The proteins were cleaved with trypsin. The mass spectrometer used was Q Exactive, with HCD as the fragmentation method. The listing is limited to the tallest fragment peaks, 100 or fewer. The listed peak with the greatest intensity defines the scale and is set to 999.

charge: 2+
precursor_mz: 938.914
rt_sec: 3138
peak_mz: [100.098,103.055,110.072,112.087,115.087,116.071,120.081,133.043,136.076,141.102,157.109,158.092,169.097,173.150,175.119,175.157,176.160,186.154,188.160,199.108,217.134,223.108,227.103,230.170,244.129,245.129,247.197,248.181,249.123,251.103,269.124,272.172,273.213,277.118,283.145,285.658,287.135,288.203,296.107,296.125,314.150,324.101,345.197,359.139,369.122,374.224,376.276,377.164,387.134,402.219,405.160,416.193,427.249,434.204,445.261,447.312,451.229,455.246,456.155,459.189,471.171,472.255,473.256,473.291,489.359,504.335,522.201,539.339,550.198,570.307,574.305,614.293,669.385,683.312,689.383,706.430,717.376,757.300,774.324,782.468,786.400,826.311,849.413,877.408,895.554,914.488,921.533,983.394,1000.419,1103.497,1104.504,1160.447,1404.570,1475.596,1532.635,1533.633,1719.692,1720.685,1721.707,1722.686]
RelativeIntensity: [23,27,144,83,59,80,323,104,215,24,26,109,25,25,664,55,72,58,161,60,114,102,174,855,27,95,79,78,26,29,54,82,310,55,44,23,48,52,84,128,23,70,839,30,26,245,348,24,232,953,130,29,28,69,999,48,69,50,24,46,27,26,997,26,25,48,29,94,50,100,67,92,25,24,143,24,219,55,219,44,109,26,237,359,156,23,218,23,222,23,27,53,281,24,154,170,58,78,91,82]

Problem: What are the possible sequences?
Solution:
  [TMT6plex]-DGAPFC[Carbamidomethyl]PEC[Carbamidomethyl]YFER - 99%

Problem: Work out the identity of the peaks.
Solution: y1 = 175.12, y3 = 451.23, y4 = 614.29, y5 = 774.32, y7 = 1000.42, y8 = 1160.45, y10 = 1404.57, y11 = 1475.60, y12 = 1532.64, b1 = 345.20, b2 = 402.22, b3 = 473.26, b4 = 570.31, b5 = 717.38, b6 = 877.41, b8 = 1103.50, y1-H2O = 157.11, y1-NH3 = 158.09, y2-NH3 = 287.14, y3-NH3 = 434.20, y5-NH3 = 757.30, y7-NH3 = 983.39, b3-H2O = 455.25, a2 = 374.22, a3 = 445.26, a5 = 689.38, a6 = 849.41, internal AP-CO = 141.10, internal AP = 169.10, internal PE-CO = 199.11, internal PF-CO = 217.13, internal PE = 227.10, internal PF = 245.13, internal FE-CO = 249.12, internal FE = 277.12, internal C[Carbamidomethyl]Y-CO = 296.11, internal C[Carbamidomethyl]Y = 324.10, internal C[Carbamidomethyl]PE-H2O = 369.12, internal C[Carbamidomethyl]PE = 387.13, internal PFC[Carbamidomethyl] = 405.16, internal C[Carbamidomethyl]YF = 471.17, internal PEC[Carbamidomethyl]Y = 550.20, internal PEC[Carbamidomethyl]YFE = 826.31, imm. R-NH3 = 112.09, imm. F = 120.08, imm. C(cam) = 133.04, imm. Y = 136.08, tag ion = 230.17, b8 iso1 = 1104.50, y12 iso1 = 1533.63